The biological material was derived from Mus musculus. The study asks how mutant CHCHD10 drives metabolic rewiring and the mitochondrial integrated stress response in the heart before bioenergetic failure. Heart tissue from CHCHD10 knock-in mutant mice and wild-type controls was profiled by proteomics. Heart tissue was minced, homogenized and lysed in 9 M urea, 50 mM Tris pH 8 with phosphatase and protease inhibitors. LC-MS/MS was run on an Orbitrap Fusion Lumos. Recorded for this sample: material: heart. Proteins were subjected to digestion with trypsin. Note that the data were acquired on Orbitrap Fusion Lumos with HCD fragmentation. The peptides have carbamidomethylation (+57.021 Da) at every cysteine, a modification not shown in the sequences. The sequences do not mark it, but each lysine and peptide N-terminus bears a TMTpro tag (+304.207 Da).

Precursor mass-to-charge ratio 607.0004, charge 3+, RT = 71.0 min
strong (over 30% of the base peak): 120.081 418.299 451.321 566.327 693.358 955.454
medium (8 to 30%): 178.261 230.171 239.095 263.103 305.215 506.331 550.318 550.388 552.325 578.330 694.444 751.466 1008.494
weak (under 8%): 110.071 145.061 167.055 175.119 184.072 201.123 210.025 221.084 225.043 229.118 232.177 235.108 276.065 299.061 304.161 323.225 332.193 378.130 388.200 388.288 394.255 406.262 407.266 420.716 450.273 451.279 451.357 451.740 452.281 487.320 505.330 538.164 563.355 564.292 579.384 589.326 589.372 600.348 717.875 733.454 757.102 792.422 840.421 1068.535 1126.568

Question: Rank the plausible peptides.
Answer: ICDFDLGSGVK
Assignment confidence: 99%

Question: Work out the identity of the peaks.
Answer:
mz,ion
120.081,F immonium
145.061,int. GS
201.123,int. DL-CO
229.118,int. DL
235.108,int. DF-CO
263.103,int. DF
276.065,int. CD
305.215,tag ion
378.130,int. DFD
418.299,b1
451.321,y1
538.164,int. CDFD
550.388,y2
578.330,b2
693.358,b3
694.444,y4
733.454,y5-H2O
751.466,y5
840.421,b4
955.454,b5
1068.535,b6

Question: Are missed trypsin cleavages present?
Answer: The peptide contains none.